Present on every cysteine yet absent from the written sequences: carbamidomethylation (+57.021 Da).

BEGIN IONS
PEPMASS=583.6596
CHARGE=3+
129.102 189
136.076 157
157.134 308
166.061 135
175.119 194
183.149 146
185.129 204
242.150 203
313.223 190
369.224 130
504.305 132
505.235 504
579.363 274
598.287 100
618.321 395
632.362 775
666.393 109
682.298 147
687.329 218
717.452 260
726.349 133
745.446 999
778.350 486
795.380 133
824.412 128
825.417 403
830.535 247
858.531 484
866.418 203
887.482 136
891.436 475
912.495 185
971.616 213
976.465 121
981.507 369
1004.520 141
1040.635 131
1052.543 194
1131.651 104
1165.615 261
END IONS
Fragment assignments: 175.119 -> y1, 505.235 -> y5, 618.321 -> y6, 778.350 -> y7, 891.436 -> y8, 1004.520 -> y9, 504.305 -> b4, 632.362 -> b5, 745.446 -> b6, 858.531 -> b7, 971.616 -> b8, 1131.651 -> b9, 717.452 -> a6, 830.535 -> a7, 242.150 -> internal-QL
Interpretation: LRPHQLILCLGSADR - very strong, 99%
Mods: only the fixed ones; Chemical formula: C75H129N25O21S; Cleavages seen: 8 of 14; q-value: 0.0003

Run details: This one is from Arabidopsis thaliana. Conditions of this sample: strain: Col-0; material: root; treatment: biotin 150 µM, 1 h; extract: streptavidin pull-down of biotinylated proteins. For digestion, trypsin was used. Instrument: Q Exactive HF. The peak lists were processed by MaxQuant, which moves fragments of known charge to their 1+ m/z.